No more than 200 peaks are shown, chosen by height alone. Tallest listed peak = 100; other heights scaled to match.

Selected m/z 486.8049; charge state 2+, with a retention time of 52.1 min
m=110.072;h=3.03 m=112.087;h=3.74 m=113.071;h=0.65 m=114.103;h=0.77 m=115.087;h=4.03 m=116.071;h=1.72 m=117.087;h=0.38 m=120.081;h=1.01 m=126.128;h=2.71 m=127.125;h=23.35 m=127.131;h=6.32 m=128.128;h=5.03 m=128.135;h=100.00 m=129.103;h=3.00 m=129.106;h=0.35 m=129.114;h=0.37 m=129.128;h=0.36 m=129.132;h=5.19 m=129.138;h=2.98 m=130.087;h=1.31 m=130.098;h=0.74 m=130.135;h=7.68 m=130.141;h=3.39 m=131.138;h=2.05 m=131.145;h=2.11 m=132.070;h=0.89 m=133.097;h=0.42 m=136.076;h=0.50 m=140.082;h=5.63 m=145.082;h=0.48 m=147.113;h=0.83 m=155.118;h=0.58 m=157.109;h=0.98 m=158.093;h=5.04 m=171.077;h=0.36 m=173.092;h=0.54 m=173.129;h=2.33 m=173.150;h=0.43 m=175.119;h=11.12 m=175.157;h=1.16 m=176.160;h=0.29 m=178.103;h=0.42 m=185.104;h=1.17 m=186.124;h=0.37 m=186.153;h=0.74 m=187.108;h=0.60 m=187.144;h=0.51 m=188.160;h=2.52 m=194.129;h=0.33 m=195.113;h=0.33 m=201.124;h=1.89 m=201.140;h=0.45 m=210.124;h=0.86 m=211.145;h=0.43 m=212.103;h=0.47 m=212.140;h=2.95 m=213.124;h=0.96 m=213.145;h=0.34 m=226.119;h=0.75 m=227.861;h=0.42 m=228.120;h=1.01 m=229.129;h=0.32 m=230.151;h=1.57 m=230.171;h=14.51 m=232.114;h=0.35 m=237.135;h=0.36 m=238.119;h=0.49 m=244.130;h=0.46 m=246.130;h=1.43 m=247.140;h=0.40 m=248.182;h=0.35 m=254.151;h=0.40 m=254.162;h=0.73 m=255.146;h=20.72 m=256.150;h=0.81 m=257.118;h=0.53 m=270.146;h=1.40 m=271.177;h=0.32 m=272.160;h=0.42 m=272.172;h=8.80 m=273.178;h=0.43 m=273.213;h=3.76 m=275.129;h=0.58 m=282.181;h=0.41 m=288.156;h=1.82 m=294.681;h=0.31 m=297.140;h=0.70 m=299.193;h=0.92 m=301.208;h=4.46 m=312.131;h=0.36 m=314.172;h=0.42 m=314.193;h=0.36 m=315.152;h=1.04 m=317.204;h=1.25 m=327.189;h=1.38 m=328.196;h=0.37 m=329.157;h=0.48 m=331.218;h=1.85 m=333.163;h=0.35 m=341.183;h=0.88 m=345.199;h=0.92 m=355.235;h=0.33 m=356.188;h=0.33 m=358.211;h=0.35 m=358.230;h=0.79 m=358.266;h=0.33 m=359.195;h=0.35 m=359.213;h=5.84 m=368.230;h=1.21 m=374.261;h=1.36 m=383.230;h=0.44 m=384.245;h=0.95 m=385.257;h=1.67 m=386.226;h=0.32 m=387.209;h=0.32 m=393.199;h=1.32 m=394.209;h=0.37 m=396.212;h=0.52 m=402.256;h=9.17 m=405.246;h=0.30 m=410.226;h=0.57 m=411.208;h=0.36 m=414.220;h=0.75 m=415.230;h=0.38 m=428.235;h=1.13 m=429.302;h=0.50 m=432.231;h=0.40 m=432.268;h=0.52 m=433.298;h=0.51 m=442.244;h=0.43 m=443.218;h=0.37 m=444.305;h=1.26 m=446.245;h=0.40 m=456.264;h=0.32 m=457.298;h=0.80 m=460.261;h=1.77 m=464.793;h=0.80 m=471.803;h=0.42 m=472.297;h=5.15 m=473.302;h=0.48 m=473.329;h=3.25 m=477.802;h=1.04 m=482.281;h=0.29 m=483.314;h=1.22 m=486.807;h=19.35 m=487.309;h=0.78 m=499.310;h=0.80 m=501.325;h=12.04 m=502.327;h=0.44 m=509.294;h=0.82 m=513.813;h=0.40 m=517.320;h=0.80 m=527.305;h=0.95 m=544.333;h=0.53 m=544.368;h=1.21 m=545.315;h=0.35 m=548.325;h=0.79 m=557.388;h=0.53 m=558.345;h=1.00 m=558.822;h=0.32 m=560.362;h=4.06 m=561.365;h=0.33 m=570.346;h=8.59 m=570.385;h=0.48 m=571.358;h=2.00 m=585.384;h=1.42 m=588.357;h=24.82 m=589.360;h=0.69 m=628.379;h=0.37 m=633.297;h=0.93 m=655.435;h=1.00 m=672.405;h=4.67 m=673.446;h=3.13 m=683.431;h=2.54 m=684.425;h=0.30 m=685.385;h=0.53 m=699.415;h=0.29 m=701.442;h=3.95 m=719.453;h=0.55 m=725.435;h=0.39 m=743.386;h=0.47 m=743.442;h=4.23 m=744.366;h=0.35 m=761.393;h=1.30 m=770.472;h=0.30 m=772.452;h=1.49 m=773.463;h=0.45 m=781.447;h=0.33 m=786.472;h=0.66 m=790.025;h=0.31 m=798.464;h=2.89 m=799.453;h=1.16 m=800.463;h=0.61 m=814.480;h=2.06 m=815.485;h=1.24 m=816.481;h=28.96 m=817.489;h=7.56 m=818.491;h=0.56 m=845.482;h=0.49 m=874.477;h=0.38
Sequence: [+229.1629]-ATVSLPR
Estimated probability: 0.99
Mods: a TMT 6/10/11-plex tag on the N-terminus
Precursor error: -1.5 ppm
Cleavages seen: 6 of 6
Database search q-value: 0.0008
Species: Sus scrofa
Peptide ends: one end was not made by the enzyme
Order not fixed by the main ion series: none
Peak identities:
* 112.09 = R-17 immonium
* 126.13 = tag reporter
* 127.13 = tag reporter
* 127.13 = tag reporter
* 128.13 = tag reporter
* 128.14 = tag reporter
* 129.11 = R immonium
* 129.13 = tag reporter
* 129.13 = tag reporter
* 129.14 = tag reporter
* 130.14 = tag reporter
* 130.14 = tag reporter
* 131.14 = tag reporter
* 131.15 = tag reporter
* 157.11 = y1-18
* 158.09 = y1-17
* 173.13 = int TV-28
* 175.12 = y1
* 187.11 = int VS
* 201.12 = int TV
* 211.15 = int LP
* 230.17 = cleaved tag
* 254.16 = y2-18
* 255.15 = y2-17
* 256.15 = y2-17 13C
* 270.15 = int TVS-18
* 272.17 = y2
* 273.18 = y2 13C
* 273.21 = a1
* 288.16 = int TVS
* 301.21 = b1
* 368.23 = y3-17
* 374.26 = a2
* 384.25 = b2-18
* 385.26 = y3
* 402.26 = b2
* 473.33 = a3
* 477.80 = precursor-18^2
* 483.31 = b3-18
* 486.81 = precursor^2
* 487.31 = precursor^2 13C
* 501.33 = b3
* 502.33 = b3 13C
* 560.36 = a4
* 561.37 = a4 13C
* 570.35 = b4-18
* 571.36 = y5
* 588.36 = b4
* 589.36 = b4 13C
* 672.41 = y6
* 673.45 = a5
* 683.43 = b5-18
* 701.44 = b5

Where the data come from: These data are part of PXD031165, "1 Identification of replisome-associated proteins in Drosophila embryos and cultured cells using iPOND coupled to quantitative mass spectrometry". The analysed material came from Drosophila melanogaster. Sample conditions: extract: iPOND streptavidin pull-down of EdU-labelled nascent chromatin; multiplexed conditions: EdU pulse and thymidine chase replicates. Digestion protease: trypsin. The method of fragmentation was HCD.